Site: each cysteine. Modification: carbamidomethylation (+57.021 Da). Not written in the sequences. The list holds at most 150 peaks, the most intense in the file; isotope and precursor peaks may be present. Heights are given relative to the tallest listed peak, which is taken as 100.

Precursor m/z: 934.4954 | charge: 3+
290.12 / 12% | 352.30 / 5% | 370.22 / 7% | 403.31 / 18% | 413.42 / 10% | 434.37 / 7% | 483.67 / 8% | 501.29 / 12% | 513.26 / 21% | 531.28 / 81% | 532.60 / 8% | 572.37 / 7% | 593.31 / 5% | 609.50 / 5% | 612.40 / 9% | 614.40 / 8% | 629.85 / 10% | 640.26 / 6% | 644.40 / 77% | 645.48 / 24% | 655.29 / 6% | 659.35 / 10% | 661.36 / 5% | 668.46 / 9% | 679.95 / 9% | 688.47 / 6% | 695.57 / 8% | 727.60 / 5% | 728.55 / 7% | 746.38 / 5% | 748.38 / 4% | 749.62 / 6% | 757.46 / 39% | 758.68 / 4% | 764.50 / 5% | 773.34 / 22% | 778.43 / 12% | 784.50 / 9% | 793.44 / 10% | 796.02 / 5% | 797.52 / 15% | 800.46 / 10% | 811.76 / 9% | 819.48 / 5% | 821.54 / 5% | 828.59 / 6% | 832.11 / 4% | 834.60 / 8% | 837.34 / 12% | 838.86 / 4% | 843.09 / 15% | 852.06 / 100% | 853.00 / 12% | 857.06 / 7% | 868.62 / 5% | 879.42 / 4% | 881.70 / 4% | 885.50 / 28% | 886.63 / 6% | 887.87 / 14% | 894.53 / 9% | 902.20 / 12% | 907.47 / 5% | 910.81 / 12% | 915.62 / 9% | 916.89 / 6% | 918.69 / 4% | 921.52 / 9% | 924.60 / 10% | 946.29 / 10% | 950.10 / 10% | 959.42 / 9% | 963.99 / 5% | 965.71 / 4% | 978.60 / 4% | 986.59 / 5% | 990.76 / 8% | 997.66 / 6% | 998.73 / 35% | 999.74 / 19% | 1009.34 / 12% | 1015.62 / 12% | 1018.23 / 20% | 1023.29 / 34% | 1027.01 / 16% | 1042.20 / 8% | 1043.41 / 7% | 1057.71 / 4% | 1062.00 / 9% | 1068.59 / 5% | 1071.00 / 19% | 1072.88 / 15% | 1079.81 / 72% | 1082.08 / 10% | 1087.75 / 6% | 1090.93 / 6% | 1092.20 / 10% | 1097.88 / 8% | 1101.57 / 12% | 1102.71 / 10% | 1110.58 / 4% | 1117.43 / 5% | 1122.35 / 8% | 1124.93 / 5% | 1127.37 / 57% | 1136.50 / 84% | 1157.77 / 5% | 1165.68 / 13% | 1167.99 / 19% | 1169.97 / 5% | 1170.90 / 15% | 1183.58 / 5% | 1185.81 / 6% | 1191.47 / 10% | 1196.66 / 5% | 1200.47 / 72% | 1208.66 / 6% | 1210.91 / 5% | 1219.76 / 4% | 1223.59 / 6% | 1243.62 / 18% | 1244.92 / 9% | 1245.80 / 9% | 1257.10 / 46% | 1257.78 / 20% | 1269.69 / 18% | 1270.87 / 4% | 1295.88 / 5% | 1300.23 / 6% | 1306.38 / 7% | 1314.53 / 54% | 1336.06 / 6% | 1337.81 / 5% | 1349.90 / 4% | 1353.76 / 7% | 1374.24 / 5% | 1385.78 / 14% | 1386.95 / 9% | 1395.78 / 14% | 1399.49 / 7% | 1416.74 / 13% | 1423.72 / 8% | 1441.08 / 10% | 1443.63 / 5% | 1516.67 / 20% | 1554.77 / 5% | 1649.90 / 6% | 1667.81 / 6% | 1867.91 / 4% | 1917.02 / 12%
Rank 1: TTLPEFDKEELLQCVLQLIQLDR, 99%
Formula: C124H205N31O40S | Calculated monoisotopic mass: 2800.4681 Da | Mass error: -1.3 ppm | Intensity explained: 46% | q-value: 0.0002 | Order not shown by the fragments: P4-L12, C14-V15
Peaks accounted for: 1136.50 b19^2 | 531.28 y4 | 644.40 y5 | 1200.47 b20^2 | 1079.81 b18^2 | 1127.37 b19-H2O^2 | 1314.53 b22^2 | 1257.10 b21^2 | 757.46 y6 | 998.73 y8 | 1023.29 b17^2 | 885.50 y7 | 645.48 y5 iso1 | 773.34 b13^2 | 513.26 y4-H2O | 1257.78 y10 | 403.31 y3 | 1243.62 y20^2 | 797.52 y13-H2O^2 or y19^3 | 1385.78 y11 | 1416.74 b12 | 1917.02 b16 | 290.12 y2 | 950.10 b16-H2O^2 | 959.42 b16^2 | 1386.95 y11 iso1 | 990.76 y16-H2O^2 | 1300.23 y21^2 | 886.63 y7 iso1

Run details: The sample material stems from Rattus norvegicus. Sample conditions: strain: Brown Norway; material: retina. Digestion enzyme: trypsin. What were the spectra measured on? LTQ Orbitrap Velos. The fragment scans are low resolution (about ±0.5 m/z).